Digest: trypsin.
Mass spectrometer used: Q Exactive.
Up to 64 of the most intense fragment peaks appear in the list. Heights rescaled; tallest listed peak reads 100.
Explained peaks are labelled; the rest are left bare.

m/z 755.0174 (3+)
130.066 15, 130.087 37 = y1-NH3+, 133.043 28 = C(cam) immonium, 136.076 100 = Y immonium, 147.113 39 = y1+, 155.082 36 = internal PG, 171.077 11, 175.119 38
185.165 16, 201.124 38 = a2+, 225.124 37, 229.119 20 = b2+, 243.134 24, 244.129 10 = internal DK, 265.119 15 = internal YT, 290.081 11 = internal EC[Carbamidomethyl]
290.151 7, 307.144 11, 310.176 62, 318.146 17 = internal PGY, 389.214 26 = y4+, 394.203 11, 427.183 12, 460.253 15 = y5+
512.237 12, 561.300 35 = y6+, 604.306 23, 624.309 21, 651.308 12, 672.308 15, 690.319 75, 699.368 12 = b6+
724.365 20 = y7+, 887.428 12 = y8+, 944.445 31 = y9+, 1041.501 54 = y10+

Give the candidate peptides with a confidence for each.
{"VEDKVQYEC[Carbamidomethyl]APGYYTAGGQK": "high, 99%"}

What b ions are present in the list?
b2 and b6.